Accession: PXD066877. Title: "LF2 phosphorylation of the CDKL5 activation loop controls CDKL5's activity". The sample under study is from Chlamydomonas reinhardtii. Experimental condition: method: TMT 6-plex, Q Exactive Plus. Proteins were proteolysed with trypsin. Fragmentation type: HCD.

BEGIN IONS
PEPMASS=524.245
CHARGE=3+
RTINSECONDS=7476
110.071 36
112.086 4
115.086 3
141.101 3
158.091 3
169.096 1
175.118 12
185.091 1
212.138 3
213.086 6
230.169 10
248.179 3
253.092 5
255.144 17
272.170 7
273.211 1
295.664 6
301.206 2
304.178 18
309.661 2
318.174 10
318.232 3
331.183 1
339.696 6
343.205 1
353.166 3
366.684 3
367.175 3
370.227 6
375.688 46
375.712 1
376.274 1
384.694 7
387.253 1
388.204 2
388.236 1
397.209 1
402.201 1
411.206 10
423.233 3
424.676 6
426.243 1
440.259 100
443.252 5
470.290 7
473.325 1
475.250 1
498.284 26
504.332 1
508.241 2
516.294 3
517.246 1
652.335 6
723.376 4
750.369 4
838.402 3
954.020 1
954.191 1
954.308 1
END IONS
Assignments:
- 110.071: imm(H)
- 112.086: imm(R-NH3)
- 141.101: AP-CO internal
- 158.091: y1-NH3
- 169.096: AP internal
- 175.118: y1
- 185.091: PD-CO internal
- 213.086: PD internal
- 230.169: whole tag
- 253.092: HD internal
- 255.144: y2-NH3
- 272.170: y2
- 273.211: a1
- 301.206: b1
- 318.174: b4-H3PO4²⁺
- 343.205: y3
- 370.227: b2-H3PO4
- 375.688: b5-H3PO4²⁺
- 411.206: b6-H3PO4²⁺
- 423.233: y4-NH3
- 424.676: b5²⁺
- 440.259: y4
- 498.284: b3-H3PO4
- 517.246: b8-H3PO4²⁺
- 652.335: y6
- 723.376: y7
- 750.369: b5-H3PO4
- 838.402: y8
First choice: (tmt)-AS(ph)QHDAPDPAPR (99%)
Elemental formula: C60[13C]4H101N19[15N]O24P
Monoisotopic mass: 1569.7140 Da
Cleavages seen: 8 of 11
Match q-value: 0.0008
Measured neutral mass: 1569.713 Da